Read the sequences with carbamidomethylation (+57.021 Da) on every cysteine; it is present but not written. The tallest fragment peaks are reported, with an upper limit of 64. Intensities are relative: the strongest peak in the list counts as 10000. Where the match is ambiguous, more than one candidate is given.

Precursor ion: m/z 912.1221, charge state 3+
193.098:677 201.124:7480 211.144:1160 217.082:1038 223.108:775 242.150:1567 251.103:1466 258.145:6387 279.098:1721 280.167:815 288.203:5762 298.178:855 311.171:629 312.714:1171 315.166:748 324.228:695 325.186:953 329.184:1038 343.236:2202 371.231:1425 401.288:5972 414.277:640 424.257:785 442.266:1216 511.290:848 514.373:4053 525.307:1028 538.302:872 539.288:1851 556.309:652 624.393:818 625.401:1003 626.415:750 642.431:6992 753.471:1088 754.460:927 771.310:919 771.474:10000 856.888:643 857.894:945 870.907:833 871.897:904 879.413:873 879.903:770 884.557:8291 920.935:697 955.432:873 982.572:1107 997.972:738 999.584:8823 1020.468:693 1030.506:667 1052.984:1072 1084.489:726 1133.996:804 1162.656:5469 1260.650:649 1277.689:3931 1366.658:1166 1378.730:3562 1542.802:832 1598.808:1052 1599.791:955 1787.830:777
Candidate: LNVNSYGTVSTGYTDYDLEQIILR
Probability: 90%
Other contenders: nothing close
Elemental formula: C121H188N30O42 | Calculated monoisotopic mass: 2733.3497 Da | Error: -1.9 ppm | Matched intensity: 69% | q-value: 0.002 | Precursor neutral mass: 2733.344 Da | Termini: one end was not made by the enzyme
Peak identities: 771.474 y6, 999.584 y8, 884.557 y7, 201.124 internal TV, 642.431 y5, 258.145 internal GTV, 401.288 y3, 288.203 y2, 1162.656 y9, 514.373 y4, 1277.689 y10, 1378.730 y11, 279.098 internal DY, 242.150 internal QI, 251.103 internal SY, 753.471 y6-18, 1598.808 y13, 217.082 internal TD, 625.401 y5-17, 223.108 internal SY-28, 1260.650 y10-17

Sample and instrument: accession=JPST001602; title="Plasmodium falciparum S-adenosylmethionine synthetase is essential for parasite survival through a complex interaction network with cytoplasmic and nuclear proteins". The study characterises S-adenosylmethionine synthetase (PfSAMS) of Plasmodium falciparum with a conditional knockdown and proximity-dependent biotin identification (BioID). Parasite lines expressing PfSAMS fused to GFP-BirA were biotin-labelled, and biotinylated proteins from schizonts or gametocytes were enriched on streptavidin and compared with controls to define the PfSAMS interaction network. Sample details: organism: Plasmodium falciparum; strain: NF54; extract: streptavidin pull-down of biotinylated proteins; method: nanoLC-MS/MS Orbitrap Exploris 480 DDA positive mode. The protein sample was treated with trypsin for digestion. The fragments were produced by HCD.